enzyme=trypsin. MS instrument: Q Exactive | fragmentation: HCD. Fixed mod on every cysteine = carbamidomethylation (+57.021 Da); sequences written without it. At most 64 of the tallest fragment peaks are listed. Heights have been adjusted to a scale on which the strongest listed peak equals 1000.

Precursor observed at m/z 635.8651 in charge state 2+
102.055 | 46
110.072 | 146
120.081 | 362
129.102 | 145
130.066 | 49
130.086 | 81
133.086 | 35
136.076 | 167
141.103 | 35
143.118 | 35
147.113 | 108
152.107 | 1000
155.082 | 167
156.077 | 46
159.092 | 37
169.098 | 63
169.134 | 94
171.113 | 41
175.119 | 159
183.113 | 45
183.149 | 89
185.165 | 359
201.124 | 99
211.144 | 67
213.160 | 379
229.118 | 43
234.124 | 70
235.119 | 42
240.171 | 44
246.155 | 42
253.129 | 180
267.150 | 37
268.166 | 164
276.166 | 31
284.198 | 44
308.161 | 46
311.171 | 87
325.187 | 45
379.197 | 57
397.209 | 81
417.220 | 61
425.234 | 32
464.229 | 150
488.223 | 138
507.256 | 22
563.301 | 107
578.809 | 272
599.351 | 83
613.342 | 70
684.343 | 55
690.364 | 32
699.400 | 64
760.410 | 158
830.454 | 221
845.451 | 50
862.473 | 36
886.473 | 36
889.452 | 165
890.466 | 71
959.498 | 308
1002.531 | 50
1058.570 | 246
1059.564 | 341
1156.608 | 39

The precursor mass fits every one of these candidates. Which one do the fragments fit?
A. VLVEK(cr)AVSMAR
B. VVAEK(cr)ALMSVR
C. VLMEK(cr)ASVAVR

The answer is A. Matches among the b and y ions: 8 for A, 1 for B and 3 for C.

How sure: probable
Peak identities:
ion	m/z
Imm-E	102.06
y1	175.12
a2	185.17
b2	213.16
y2	246.16
internal-EK(cr)A-H2O	379.20
internal-EK(cr)A	397.21
y4	464.23
y5	563.30
y7	830.45
y8	959.50
y9	1058.57